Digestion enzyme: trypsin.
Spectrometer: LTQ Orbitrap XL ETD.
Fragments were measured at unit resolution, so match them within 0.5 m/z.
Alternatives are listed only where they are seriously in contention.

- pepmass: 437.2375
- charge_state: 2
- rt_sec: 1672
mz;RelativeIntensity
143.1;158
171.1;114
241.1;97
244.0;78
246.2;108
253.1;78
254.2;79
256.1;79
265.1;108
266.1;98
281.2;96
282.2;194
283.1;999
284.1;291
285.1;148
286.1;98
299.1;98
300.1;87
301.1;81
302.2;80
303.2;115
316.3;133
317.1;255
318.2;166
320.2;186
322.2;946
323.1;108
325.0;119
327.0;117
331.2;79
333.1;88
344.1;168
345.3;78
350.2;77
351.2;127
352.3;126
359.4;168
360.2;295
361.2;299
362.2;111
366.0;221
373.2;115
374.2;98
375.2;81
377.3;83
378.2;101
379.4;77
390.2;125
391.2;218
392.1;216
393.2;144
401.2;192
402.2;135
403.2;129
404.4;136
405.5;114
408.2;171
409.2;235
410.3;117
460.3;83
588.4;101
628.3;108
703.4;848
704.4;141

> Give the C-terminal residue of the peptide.
K (lysine).

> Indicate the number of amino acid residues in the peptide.
Peptide length = 8 residues.

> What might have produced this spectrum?
GIDQVDVK
Estimated confidence: near certain, 99%
Runners-up: n/a

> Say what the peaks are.
246.2: y2, 361.2: y3, 460.3: y4, 588.4: y5, 703.4: y6, 171.1: b2, 628.3: b6, 143.1: a2, 704.4: y6 13C

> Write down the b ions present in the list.
b2 and b6.

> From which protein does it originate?
Phosphoglycerate kinase (C3747_191g63, A0A2V2W3N3), residues 8 to 15 (shared; other genes: 2).